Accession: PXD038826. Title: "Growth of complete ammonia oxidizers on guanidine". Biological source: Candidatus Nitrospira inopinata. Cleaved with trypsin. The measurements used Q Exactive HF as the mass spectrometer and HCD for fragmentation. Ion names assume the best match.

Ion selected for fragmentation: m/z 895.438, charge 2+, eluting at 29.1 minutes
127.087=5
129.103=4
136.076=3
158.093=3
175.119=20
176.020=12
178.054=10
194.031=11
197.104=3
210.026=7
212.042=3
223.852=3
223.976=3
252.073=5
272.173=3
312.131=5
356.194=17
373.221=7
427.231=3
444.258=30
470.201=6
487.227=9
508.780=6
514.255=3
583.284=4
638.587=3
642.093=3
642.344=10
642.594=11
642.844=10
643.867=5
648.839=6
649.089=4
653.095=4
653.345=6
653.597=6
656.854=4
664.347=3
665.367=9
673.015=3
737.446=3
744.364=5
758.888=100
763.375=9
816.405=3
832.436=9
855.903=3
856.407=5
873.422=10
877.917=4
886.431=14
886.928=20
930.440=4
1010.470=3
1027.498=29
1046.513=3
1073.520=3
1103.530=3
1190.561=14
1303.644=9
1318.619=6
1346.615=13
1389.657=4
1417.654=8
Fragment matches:
136.076  imm. Y
158.093  y1-NH3
175.119  y1
356.194  y3-NH3
373.221  y3
427.231  y4-NH3
444.258  y4
470.201  b5-NH3
487.227  b5
514.255  y9++
583.284  b6-NH3
744.364  y7
758.888  y13++
763.375  b7
816.405  y14++
886.431  precursor-H2O++
886.928  precursor-NH3++
930.440  y8
1010.470  y9-NH3
1027.498  y9
1046.513  b9
1103.530  b10
1190.561  y10
1303.644  y11
1318.619  a12
1346.615  b12
1389.657  a13
1417.654  b13
Assignment: GTDGRIYPWGNEAPTR (confident, 99%)
Chemical formula: C78H116N24O25
Share of listed intensity explained: 63%
Bonds covered: 11 of 15
From protein: Sulfatase-modifying factor enzyme-like domain-containing protein (NITINOP_0602, A0A0S4KQG7)
Protein positions: 294-309
Order not shown by the fragments: G1-T2, G4-R5, N11-E12, P14-T15